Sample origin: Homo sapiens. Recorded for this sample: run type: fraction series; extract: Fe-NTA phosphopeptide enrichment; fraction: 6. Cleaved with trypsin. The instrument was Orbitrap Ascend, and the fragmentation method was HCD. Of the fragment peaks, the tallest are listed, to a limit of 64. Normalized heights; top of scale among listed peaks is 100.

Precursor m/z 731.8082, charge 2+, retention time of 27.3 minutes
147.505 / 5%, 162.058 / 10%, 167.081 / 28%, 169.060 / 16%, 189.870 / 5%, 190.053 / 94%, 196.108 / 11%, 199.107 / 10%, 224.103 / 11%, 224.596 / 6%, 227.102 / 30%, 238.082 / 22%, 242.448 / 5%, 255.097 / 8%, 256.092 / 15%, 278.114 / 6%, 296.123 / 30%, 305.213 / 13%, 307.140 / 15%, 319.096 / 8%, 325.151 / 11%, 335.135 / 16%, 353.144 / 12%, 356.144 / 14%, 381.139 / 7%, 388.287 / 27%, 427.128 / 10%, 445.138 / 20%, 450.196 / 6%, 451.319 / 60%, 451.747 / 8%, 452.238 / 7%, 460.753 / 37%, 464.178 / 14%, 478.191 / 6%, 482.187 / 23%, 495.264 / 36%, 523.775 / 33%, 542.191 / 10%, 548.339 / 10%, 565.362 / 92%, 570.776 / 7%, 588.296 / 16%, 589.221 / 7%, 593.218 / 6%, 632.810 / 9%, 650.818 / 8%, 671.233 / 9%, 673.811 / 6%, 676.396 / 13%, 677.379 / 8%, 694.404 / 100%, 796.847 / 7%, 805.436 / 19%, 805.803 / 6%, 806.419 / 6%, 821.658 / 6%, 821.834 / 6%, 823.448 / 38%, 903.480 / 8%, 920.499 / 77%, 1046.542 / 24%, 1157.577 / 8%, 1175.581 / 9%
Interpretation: [+42.0106]-M[+15.9949]EGS[+79.9663]PEENK[+304.2071]
Probability: 99%
Mods: acetylation on the N-terminus, oxidation on M1, phosphorylation on S4 and a TMTpro tag on K9; Formula: C50[13C]7H93N12[15N]2O26PS; Error: -0.1 ppm; Explained intensity: 68%; Bond coverage: 7 of 8; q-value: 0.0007; Source protein: Isoform 2 of Acetyl-CoA carboxylase 1 (ACACA, Q13085-2); Measured neutral mass: 1461.602 Da
Fragment assignments: 694.404 -> y3, 190.053 -> b1, 565.362 -> y2, 920.499 -> y5, 451.319 -> y1, 823.448 -> y4, 460.753 -> y5++, 495.264 -> y6-H3PO4++, 523.775 -> y7-H3PO4++, 227.102 -> PE internal, 1046.542 -> y7-H3PO4, 445.138 -> b4-H3PO4, 805.436 -> y4-H2O, 588.296 -> y8-H3PO4++, 356.144 -> PEE internal, 676.396 -> y3-H2O, 305.213 -> intact tag, 542.191 -> b5-H3PO4, 162.058 -> a1, 199.107 -> PE-CO internal, 548.339 -> y2-NH3, 671.233 -> b6-H3PO4, 1175.581 -> y8-H3PO4, 677.379 -> y3-NH3, 319.096 -> b2, 903.480 -> y5-NH3, 451.747 -> y5-H2O++, 255.097 -> b2-CH4SO, 452.238 -> y5-NH3++, 806.419 -> y4-NH3